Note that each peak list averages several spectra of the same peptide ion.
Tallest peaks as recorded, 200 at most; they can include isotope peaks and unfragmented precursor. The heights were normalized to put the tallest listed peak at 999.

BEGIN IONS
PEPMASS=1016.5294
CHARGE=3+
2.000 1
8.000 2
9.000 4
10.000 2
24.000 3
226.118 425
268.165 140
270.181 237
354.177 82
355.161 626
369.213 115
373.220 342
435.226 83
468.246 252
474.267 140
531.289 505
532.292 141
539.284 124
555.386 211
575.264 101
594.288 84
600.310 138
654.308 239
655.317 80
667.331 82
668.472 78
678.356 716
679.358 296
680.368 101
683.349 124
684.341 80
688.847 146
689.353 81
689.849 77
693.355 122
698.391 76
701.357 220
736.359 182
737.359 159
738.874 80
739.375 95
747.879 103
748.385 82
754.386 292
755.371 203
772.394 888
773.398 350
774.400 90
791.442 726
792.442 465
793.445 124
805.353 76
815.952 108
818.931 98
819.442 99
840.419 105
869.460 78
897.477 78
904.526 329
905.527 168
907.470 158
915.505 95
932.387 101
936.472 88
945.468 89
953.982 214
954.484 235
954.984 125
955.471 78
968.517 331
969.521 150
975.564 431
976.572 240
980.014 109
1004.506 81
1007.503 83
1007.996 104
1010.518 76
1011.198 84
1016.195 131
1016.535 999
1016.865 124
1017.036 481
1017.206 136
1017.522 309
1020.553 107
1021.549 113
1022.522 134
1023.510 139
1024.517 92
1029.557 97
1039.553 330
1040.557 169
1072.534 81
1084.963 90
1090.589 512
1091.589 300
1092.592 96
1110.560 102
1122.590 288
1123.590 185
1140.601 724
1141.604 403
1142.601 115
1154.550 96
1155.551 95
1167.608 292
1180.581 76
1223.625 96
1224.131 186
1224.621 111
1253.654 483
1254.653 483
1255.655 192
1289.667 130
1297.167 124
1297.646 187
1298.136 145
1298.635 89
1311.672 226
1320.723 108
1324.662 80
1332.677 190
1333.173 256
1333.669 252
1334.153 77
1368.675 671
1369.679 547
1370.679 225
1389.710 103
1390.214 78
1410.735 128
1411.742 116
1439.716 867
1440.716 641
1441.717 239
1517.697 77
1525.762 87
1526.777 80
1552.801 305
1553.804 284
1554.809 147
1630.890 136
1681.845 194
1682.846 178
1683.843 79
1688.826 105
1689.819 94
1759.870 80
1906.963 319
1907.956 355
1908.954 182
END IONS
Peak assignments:
| m/z | ion |
|---|---|
| 270.181 | b3 |
| 698.391 | b7-H2O |
| 754.386 | y14-H2O^2 |
| 869.460 | b9-NH3 |
| 897.477 | b17^2 |
| 907.470 | y8 |
| 1010.518 | precursor-H2O^3 |
| 1016.535 | precursor^3 |
| 1016.865 | precursor^3 iso1 |
| 1017.206 | precursor^3 iso2 |
| 1020.553 | y9 |
| 1021.549 | y9 iso1 |
| 1072.534 | y19-H2O^2 |
| 1167.608 | y10 |
| 1224.131 | y22^2 |
| 1224.621 | y22^2 iso1 |
| 1254.653 | y11 |
| 1255.655 | y11 iso1 |
| 1297.646 | y23^2 |
| 1298.136 | y23^2 iso1 |
| 1298.635 | y23^2 iso2 |
| 1311.672 | y12 |
| 1324.662 | y24-NH3^2 |
| 1389.710 | y25^2 |
| 1390.214 | y25^2 iso1 |
| 1410.735 | y13 |
| 1411.742 | y13 iso1 |
| 1525.762 | y14 |
| 1526.777 | y14 iso1 |
| 1688.826 | y15 |
| 1689.819 | y15 iso1 |
| 1759.870 | y16 |
Ranked matches:
- LGVIAFN(deam)LGKHHAYDVGSFLDNYGIAVR (confidence 0.90)
Mods: deamidation on N7; Elemental formula: C141H211N37O39; Calculated mass: 3046.5665 Da; Matched intensity: 18%

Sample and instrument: Species: Escherichia coli. Fragment ions were generated by HCD.